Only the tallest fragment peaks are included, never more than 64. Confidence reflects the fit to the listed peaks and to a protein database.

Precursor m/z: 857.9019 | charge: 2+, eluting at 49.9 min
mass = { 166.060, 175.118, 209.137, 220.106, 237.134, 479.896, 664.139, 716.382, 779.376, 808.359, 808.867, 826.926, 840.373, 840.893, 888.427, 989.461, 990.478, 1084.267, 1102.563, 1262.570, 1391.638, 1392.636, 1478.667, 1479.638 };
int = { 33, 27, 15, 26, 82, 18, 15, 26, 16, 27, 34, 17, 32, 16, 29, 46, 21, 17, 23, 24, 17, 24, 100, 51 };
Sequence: VHSEC(cam)LTGDVFASHR
Posterior probability: 99%
Not ruled out: none
PTMs: carbamidomethylation on C5 | Molecular formula: C72H111N23O24S | Monoisotopic mass: 1713.7893 Da | Bond coverage: 9 of 14 | Protein: Riboflavin biosynthesis protein RibBA (ribBA, A0ABM5LY42) | Neutral mass: 1713.789 Da
Peak assignments: y(1) = 175.118, a(2) = 209.137, b(2) = 237.134, y(6) = 716.382, y(14)++ = 808.359, y(14)++ isotope = 808.867, y(8) = 888.427, y(9) = 989.461, y(10) = 1102.563, y(11) = 1262.570, y(12) = 1391.638, y(12) isotope = 1392.636, y(13) = 1478.667

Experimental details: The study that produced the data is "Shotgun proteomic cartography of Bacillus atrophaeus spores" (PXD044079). The biological source of the sample is Bacillus atrophaeus ATCC 9372. Shotgun proteomics was used to catalogue the proteome of Bacillus atrophaeus spores, a biological indicator used to test decontamination procedures. Four spore protein samples were analysed. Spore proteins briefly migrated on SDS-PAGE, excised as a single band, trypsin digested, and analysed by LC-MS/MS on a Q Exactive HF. Protease used: trypsin. Instrument of acquisition: Q Exactive HF.